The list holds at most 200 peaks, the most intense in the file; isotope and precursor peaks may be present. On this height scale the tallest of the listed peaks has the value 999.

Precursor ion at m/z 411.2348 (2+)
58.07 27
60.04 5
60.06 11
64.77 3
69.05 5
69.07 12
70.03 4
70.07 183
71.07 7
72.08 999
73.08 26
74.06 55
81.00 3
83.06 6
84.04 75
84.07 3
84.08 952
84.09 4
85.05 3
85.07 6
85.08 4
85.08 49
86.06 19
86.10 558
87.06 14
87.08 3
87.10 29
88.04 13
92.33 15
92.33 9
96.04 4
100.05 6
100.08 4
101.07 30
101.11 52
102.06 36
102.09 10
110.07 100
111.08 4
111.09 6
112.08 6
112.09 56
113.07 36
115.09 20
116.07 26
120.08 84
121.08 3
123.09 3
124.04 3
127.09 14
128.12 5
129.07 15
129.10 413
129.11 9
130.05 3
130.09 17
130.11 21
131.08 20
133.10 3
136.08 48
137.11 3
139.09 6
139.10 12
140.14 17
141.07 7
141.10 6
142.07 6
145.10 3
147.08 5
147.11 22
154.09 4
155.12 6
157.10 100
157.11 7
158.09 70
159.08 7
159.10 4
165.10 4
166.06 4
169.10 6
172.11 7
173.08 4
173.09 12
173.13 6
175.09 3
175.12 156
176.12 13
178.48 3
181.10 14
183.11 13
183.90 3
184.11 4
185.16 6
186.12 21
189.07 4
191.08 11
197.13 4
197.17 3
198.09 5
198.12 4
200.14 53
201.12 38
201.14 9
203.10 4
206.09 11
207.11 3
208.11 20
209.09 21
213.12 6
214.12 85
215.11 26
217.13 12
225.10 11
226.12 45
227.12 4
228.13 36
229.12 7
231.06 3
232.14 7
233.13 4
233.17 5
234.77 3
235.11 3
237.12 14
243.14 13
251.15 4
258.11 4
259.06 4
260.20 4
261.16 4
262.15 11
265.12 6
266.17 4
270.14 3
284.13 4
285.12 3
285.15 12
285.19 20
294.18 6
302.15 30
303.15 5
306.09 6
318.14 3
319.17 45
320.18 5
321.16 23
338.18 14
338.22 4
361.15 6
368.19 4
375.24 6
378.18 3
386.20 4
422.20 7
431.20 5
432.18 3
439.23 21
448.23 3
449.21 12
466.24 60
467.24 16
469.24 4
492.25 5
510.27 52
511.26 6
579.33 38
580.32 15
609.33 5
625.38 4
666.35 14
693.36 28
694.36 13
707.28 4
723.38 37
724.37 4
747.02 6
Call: KNIFSGR
Certainty: confident, 99%
Competing matches: n/a
Modifications: none | Elemental formula: C36H60N12O10 | Calculated mass: 820.4555 Da | Error: -0.6 ppm | Intensity explained: 41% | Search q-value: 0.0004 | Observed mass: 820.455 Da | Order taken from the database: none
Assigned peaks: 60.04: immonium S, 84.08: immonium K-NH3, 86.10: immonium L/I, 87.06: immonium N, 87.10: immonium L/I M+1, 101.11: a1, 112.09: immonium R-NH3, 120.08: immonium F, 121.08: immonium F M+1, 157.11: y1-H2O, 158.09: y1-NH3, 159.10: y1-NH3 M+1, 175.12: y1, 176.12: y1 M+1, 215.11: y2-NH3, 226.12: b2-NH3, 227.12: b2-NH3 M+1, 232.14: y2, 243.14: b2, 302.15: y3-NH3, 303.15: y3-NH3 M+1, 319.17: y3, 320.18: y3 M+1, 338.18: y6-H2O++, 338.22: b3-H2O, 448.23: y4-H2O, 449.21: y4-NH3, 466.24: y4, 467.24: y4 M+1, 579.33: y5, 693.36: y6
Probable second peptide in the scan: VGGVATYR/2 at m/z 411.73, with 157.10: b2, 214.12: b3, 439.23: y3, 510.27: y4, 609.33: y5, 723.38: y7

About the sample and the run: Proteolysis was carried out with trypsin. MS/MS fragmentation: HCD.